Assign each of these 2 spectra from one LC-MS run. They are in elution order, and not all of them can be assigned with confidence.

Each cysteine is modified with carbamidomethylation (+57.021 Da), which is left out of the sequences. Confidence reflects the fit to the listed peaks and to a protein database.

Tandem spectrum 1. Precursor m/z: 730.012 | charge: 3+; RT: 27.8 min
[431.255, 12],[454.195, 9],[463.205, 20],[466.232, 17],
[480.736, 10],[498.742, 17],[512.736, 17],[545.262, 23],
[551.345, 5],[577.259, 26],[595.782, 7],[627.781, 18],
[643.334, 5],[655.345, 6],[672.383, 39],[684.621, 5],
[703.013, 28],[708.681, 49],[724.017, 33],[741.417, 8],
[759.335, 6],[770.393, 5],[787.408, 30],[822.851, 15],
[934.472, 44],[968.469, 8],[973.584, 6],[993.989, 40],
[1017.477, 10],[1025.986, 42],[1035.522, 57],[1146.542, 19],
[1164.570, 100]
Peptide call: HS[Formyl]GRP[Oxidation]GGMTVETFDQLQQR
Confidence in the match: low, 45%
Also possible: HS[Formyl]GRPGGM[Oxidation]TVETFDQLQQR (very low, 35%); HSGRPGGM[Oxidation]T[Formyl]VETFDQLQQR (very low, 5%)
Too few site-determining ions to place the modification firmly.
From protein: Large ribosomal subunit protein uL13c (RPL13, Q9SYL9)
Explained peaks, assuming the first: 672.383 -> y5, 787.408 -> y6 +D, 934.472 -> y7 +F, 1035.522 -> y8 +T, 1164.570 -> y9 +E, 968.469 -> y17++, 1025.986 -> y18++ +S[Formyl], 463.205 -> b9++, 512.736 -> b10++ +V, 577.259 -> b11++ +E, 627.781 -> b12++ +T, 822.851 -> b15++ +FDQ, 655.345 -> y5-NH3, 770.393 -> y6-NH3, 1146.542 -> y9-H2O, 1017.477 -> y18-NH3++, 454.195 -> b9-H2O++, 724.017 -> precursor-H2O+++

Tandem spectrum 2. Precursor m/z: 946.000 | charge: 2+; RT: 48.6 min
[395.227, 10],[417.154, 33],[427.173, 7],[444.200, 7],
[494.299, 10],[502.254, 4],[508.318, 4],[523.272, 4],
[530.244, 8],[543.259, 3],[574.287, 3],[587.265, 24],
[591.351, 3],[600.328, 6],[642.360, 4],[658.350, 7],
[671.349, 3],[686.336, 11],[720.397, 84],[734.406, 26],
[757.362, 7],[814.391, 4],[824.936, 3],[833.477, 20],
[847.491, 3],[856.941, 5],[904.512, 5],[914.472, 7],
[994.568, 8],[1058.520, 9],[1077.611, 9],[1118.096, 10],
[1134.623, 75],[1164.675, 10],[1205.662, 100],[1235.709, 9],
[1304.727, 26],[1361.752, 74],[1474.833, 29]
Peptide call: [Formyl]-WAMLGVAGMLLPEVFTK
Confidence in the match: high, 90%
Mods: formylation on the N-terminus; Intensity explained: 75%; Bonds covered: 10 of 16; From protein: Chlorophyll a-b binding protein 4, chloroplastic (LHCA4, P27521)
Explained peaks: 395.227 -> y3 +FTK, 494.299 -> y4 +V, 720.397 -> y6 +PE, 833.477 -> y7 +L, 1077.611 -> y9 +ML, 1134.623 -> y10 +G, 1205.662 -> y11 +A, 1304.727 -> y12 +V, 1361.752 -> y13 +G, 1474.833 -> y14 +L, 530.244 -> b4, 587.265 -> b5 +G, 686.336 -> b6 +V, 757.362 -> b7 +A, 814.391 -> b8 +G, 1058.520 -> b10 +ML, 574.287 -> int PEVFT

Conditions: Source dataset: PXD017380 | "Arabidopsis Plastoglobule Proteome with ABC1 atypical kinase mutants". Sample from Arabidopsis thaliana. Recorded for this sample: strain: Col-0; time: 2.5 weeks growth; medium: soil, 16 hour photoperiod. The proteins had been digested by trypsin. Note that the instrument was Q Exactive.